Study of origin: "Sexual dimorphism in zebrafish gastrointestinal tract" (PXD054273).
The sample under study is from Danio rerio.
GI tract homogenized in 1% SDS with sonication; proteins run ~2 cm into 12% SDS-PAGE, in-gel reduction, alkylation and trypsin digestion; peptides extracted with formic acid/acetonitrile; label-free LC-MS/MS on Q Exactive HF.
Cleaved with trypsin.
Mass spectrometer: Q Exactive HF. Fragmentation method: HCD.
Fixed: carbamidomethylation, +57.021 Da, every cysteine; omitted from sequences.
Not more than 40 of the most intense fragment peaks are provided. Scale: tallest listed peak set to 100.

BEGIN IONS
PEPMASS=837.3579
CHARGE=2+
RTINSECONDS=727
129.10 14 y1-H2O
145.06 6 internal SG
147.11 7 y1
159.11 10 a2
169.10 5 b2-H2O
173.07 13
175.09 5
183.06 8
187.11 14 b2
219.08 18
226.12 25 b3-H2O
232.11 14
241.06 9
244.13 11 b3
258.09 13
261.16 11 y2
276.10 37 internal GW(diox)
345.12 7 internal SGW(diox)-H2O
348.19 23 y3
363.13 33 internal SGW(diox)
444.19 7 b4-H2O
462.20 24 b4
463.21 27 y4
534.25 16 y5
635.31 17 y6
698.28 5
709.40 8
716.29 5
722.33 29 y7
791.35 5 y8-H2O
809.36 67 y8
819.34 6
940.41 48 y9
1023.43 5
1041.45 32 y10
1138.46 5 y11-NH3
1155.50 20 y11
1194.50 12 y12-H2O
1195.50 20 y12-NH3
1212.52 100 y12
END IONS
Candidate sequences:
#1 VSGW(diox)GNTMSSTADSNK | 90%
Modifications: dioxidation on W4 | Theoretical neutral mass: 1672.6999 Da | Mass error: +0.8 ppm | Residues whose order the peaks leave open: V1-S2